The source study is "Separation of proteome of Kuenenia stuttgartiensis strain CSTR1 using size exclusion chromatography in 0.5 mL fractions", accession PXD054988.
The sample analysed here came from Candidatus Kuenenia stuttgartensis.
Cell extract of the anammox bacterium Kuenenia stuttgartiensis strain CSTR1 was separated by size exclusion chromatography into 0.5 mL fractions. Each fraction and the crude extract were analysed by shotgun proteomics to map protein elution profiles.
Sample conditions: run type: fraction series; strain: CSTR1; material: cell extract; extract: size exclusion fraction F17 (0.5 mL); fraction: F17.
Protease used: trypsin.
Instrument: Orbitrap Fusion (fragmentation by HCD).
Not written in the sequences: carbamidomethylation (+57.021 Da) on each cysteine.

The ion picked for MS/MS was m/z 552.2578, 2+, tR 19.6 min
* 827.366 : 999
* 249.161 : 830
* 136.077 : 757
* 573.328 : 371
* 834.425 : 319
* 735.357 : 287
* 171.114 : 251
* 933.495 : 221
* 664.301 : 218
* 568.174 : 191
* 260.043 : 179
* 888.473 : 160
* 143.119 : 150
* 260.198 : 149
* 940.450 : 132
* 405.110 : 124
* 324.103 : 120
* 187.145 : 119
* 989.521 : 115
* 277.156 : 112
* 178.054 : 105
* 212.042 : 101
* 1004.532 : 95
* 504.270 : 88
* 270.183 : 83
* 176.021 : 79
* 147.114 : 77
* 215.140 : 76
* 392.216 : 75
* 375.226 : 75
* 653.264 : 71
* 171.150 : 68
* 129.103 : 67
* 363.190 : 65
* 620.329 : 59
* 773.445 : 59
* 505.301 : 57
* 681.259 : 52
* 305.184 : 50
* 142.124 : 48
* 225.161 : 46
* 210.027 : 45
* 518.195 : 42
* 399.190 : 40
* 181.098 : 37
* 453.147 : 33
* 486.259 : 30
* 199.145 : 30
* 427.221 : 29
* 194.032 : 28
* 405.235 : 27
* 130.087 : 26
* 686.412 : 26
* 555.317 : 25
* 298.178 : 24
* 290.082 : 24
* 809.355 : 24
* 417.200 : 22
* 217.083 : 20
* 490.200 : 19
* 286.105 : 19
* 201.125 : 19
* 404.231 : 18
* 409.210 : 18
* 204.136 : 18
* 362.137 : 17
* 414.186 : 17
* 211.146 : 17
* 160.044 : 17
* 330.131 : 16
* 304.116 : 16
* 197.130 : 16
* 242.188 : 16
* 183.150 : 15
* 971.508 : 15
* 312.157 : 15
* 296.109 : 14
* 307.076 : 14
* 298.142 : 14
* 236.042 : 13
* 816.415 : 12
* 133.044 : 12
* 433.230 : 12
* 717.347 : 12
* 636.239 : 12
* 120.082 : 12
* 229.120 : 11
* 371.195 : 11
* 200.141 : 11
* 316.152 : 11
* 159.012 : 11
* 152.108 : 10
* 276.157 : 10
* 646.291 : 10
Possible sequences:
1. YIYCEDLK 0.99
Modified residues: only the fixed ones
Elemental formula: C50H74N10O16S
Calculated monoisotopic mass: 1102.5005 Da
Mass error: +0.5 ppm
Intensity explained: 51%
Backbone bonds with an ion: 7 of 7
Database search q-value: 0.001
Precursor neutral mass: 1102.501 Da
Order taken from the database: none
Interpreted peaks:
827.366,y6
249.161,a2
136.077,immonium Y
664.301,y5
568.174,internal YCED
260.198,y2
940.450,y7
405.110,internal CED
324.103,internal YC
277.156,b2
504.270,y4
147.114,y1
375.226,y3
129.103,y1-H2O
518.195,internal CEDL
453.147,internal YCE
486.259,y4-H2O
130.087,y1-NH3
290.082,internal CE
809.355,y6-H2O
201.125,internal DL-CO
414.186,y6++
242.188,y2-H2O
296.109,internal YC-CO
133.044,immonium C(cam)
229.120,internal DL
646.291,y5-H2O